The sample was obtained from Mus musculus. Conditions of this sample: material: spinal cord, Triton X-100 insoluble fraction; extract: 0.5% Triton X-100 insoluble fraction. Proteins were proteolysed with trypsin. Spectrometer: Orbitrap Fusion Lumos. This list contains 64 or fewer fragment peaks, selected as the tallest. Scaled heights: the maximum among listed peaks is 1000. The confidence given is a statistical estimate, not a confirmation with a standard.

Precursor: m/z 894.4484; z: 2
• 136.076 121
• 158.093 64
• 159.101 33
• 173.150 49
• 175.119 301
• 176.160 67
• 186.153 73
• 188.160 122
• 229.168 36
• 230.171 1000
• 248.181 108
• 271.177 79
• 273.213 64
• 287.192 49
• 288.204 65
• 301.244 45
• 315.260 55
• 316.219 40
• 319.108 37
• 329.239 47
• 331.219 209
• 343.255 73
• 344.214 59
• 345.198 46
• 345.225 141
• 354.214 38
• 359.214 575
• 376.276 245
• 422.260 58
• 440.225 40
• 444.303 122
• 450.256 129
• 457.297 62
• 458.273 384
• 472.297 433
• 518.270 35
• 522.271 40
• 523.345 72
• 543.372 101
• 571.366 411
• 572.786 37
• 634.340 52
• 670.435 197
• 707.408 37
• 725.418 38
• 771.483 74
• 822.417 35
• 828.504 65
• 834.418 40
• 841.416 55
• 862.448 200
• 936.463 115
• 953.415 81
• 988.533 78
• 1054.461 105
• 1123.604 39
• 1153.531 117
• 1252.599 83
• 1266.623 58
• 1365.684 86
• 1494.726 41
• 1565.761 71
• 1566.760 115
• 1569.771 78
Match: [+229.1629]-ELVVTGC[+57.0215]YDSM[+15.9949]IR
Posterior probability: 99%
Runners-up: none
Formula: C73[13C]4H127N18[15N]O25S2
Monoisotopic mass: 1786.8796 Da
Error: +1.5 ppm
Matched intensity: 67%
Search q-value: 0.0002
Protein match: Jouberin (Ahi1, Q8K3E5)
Measured neutral mass: 1786.882 Da
Order not shown by the fragments: Y8-D9, S10-M11
Labelled peaks: 136.08: imm(Y), 158.09: y1-NH3, 175.12: y1, 230.17: intact tag, 271.18: y2-NH3, 288.20: y2, 319.11: int(TGC[+57.0215]), 331.22: a1, 359.21: b1, 444.30: a2, 458.27: y4-CH4SO, 472.30: b2, 522.27: y4, 543.37: a3, 571.37: b3, 670.44: b4, 771.48: b5, 828.50: b6, 862.45: parent-CH4SO++, 953.42: y8-CH4SO, 988.53: b7, 1054.46: y9-CH4SO, 1153.53: y10-CH4SO, 1252.60: y11-CH4SO, 1266.62: b9, 1365.68: y12-CH4SO